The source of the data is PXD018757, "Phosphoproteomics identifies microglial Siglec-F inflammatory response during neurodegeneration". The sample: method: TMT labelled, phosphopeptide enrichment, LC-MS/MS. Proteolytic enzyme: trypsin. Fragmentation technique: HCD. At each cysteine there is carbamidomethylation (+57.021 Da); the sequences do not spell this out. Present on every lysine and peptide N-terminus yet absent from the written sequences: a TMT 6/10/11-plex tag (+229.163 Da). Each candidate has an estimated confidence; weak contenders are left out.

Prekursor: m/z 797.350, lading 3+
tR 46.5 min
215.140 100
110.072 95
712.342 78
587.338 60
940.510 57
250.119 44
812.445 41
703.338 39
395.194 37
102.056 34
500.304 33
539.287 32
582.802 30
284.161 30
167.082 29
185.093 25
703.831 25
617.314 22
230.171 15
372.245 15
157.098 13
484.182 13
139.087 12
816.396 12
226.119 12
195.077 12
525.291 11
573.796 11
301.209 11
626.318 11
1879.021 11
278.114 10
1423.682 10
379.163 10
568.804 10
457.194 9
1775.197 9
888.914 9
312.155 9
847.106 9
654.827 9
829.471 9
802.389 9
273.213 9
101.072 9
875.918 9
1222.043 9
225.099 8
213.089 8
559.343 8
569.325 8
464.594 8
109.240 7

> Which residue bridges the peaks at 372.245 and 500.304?
The residue mass of glutamine (Q) is 128.059, which matches the gap of 128.059.

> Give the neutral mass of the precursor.
Take the m/z, subtract 1.00728, multiply what remains by 3, and you get 2389.028 Da.

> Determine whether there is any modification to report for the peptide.
Yes, it is modified: phosphorylation on S18.

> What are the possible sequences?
{"AAQSPQQHSSGDPTEEES(+79.97)PV": 0.95}

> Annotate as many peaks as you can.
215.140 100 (y2)
110.072 95 (Imm-H)
712.342 78 (b12 2+)
587.338 60 (b4)
940.510 57 (b7)
250.119 44 (none)
812.445 41 (b6)
703.338 39 (b12-H2O 2+)
395.194 37 (none)
102.056 34 (Imm-E)
500.304 33 (b3)
539.287 32 (b8 2+)
582.802 30 (b9 2+)
284.161 30 (y3-H3PO4)
167.082 29 (internal-SP-H2O)
185.093 25 (internal-SP)
703.831 25 (b12-NH3 2+)
617.314 22 (b10-H2O 2+)
230.171 15 (intact tag)
372.245 15 (b2)
157.098 13 (internal-SP-CO)
484.182 13 (none)
139.087 12 (none)
816.396 12 (none)
226.119 12 (internal-PQ)
195.077 12 (none)
525.291 11 (none)
573.796 11 (b9-H2O 2+)
301.209 11 (b1)
626.318 11 (b10 2+)
1879.021 11 (none)
278.114 10 (none)
1423.682 10 (b12)
379.163 10 (none)
568.804 10 (none)
457.194 9 (internal-PTEE)
1775.197 9 (none)
888.914 9 (none)
312.155 9 (none)
847.106 9 (none)
654.827 9 (b11 2+)
829.471 9 (none)
802.389 9 (b14-H2O 2+)
273.213 9 (a1)
101.072 9 (Imm-Q)
875.918 9 (b15 2+)
1222.043 9 (none)
225.099 8 (internal-HS)
213.089 8 (internal-DP)
559.343 8 (a4)
569.325 8 (b4-H2O)
464.594 8 (none)
109.240 7 (none)

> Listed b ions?
b1, b2, b3, b4, b6, b7, b8, b9, b10, b11, b12 and b15.

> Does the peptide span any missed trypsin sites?
No.

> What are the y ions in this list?
y2.